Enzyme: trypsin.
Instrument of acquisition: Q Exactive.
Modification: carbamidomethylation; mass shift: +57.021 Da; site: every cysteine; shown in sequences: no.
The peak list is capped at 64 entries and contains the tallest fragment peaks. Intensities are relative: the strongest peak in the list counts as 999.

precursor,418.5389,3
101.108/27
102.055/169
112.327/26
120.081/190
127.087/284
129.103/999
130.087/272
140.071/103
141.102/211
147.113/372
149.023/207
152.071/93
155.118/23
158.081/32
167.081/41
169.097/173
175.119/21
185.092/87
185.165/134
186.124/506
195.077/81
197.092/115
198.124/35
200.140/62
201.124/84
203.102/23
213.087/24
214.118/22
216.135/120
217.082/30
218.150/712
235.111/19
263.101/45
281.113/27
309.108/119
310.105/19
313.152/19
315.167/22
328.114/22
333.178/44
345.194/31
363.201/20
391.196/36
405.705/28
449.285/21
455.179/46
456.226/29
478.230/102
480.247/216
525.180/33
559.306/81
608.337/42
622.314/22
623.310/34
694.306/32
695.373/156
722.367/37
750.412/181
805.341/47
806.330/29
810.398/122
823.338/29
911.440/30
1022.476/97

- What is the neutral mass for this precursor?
  Using (m/z − 1.00728) × 3, the mass is 1252.595 Da.

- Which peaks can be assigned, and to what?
  - 101.108: Imm-K
- 102.055: Imm-E
- 120.081: Imm-F
- 129.103: y1-H2O
- 130.087: y1-NH3
- 147.113: y1
- 186.124: a2
- 197.092: b2-NH3
- 198.124: internal-SK-H2O
- 200.140: y2-H2O
- 201.124: y2-NH3
- 214.118: b2
- 216.135: internal-SK
- 217.082: internal-TD
- 218.150: y2
- 263.101: internal-FD
- 315.167: a3
- 333.178: y3
- 345.194: internal-SKF-H2O
- 363.201: internal-SKF
- 391.196: internal-KFD
- 405.705: y7++
- 456.226: y8++
- 478.230: internal-DSKF
- 480.247: y4
- 608.337: y5
- 695.373: y6
- 810.398: y7
- 911.440: y8
- 1022.476: y9-H2O

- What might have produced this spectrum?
  NVETDSKFDAK
P(correct): 0.99

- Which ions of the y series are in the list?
  y1, y2, y3, y4, y5, y6, y7 and y8.

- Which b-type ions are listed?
  b2.

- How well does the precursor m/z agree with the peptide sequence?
  Theory gives m/z 418.5385; the error is then +1.1 ppm.